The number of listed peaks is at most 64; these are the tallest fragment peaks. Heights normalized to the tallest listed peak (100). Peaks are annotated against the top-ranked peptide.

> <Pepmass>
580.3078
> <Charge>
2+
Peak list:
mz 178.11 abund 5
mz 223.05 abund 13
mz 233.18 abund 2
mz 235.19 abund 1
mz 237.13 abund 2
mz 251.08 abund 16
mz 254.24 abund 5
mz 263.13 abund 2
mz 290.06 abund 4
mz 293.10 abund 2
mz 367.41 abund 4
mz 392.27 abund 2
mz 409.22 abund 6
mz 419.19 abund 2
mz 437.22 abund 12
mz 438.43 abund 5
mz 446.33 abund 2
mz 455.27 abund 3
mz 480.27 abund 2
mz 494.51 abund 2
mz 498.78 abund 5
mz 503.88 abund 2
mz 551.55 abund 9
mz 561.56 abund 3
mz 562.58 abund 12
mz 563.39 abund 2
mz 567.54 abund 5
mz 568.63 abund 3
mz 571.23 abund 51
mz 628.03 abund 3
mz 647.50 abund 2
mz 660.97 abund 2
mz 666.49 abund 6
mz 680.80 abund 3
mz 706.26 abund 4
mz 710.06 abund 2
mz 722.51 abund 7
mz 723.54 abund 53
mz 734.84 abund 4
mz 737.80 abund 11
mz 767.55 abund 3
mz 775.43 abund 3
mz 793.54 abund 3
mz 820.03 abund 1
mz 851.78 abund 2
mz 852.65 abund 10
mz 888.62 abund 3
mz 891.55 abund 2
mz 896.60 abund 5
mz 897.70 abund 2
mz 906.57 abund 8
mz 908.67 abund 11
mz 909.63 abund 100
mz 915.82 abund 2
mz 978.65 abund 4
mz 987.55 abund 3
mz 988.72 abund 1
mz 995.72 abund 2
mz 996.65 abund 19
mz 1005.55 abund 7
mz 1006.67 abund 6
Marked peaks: y2 +VK(+8.01) (254.24), y3 +I (367.41), y4 +A (438.43), y5 +L (551.55), y6 +D (666.49), y7 +G (723.54), y8 +E (852.65), y9 +G (909.63), y10 +S (996.65), b2 +YS (251.08), b4 +GE (437.22), b7 +GDL (722.51), b8 +A (793.54), b9 +I (906.57), b10 +V (1005.55), y9-18 (891.55), y10-18 (978.65), b2-18 (233.18), b4-18 (419.19), b8-18 (775.43), b9-18 (888.62), b10-18 (987.55), a4 (409.22), prec-18^2 (571.23), b10-18 13C (988.72), b10 13C (1006.67)
Peptide: YSGEGDLAIVK(+8.01) (high)
Mods: a heavy SILAC label on K11
Calculated monoisotopic mass: 1158.6012 Da
Bond coverage: 10 of 10
Measured neutral mass: 1158.601 Da
Residues the ladder does not order: none

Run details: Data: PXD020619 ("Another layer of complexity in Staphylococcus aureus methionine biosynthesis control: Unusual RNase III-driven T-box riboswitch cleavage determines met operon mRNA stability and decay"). Organism(s): Staphylococcus aureus subsp. aureus str. Newman. The sample: strain: Newman; material: cells; medium: chemically defined medium without methionine; treatment: methionine addition after methionine deprivation; dose: 10 mM methionine. The protease used was trypsin. Fragment tolerance: 0.5 m/z.